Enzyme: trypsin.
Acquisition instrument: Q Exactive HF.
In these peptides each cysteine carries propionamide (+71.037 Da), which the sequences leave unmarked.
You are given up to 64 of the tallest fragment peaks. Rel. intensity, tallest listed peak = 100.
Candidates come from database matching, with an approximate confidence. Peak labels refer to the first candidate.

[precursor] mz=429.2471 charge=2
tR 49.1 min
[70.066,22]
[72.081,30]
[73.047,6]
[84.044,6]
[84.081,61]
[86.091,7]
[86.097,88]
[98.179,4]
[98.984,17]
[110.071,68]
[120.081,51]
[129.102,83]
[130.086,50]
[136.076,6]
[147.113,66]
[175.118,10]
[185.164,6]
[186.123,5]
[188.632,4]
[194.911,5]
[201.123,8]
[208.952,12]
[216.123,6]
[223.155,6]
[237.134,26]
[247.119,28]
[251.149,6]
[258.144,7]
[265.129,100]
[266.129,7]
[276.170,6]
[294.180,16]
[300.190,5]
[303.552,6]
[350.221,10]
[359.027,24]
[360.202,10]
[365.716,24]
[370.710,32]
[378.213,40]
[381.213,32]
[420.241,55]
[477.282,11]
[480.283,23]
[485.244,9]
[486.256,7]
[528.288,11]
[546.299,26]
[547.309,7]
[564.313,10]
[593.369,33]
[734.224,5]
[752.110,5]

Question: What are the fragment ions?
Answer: {"147.113": "y1", "294.180": "y2", "381.213": "y3", "480.283": "y4", "593.369": "y5", "365.716": "y6++", "265.129": "b2", "378.213": "b3", "477.282": "b4", "564.313": "b5", "129.102": "y1-H2O", "130.086": "y1-NH3", "276.170": "y2-H2O", "247.119": "b2-H2O", "360.202": "b3-H2O", "546.299": "b5-H2O", "237.134": "a2", "350.221": "a3", "420.241": "p-H2O++", "223.155": "int HI-CO", "251.149": "int HI", "300.190": "int IVS", "72.081": "immonium V", "84.081": "immonium K-NH3", "86.097": "immonium L/I", "110.071": "immonium H", "120.081": "immonium F"}

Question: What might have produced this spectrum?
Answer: (fo)-VHIVSFK - high

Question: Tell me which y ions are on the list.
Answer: y1, y2, y3, y4, y5 and y6.

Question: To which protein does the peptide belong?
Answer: Glycine amidinotransferase, mitochondrial (GATM, Q2HJ74), residues 291 to 297; number of other genes with the same peptide: 1.

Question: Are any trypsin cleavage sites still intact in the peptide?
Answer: No missed sites.

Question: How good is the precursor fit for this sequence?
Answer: Against the calculated m/z of 429.2476, the error is -1.2 ppm.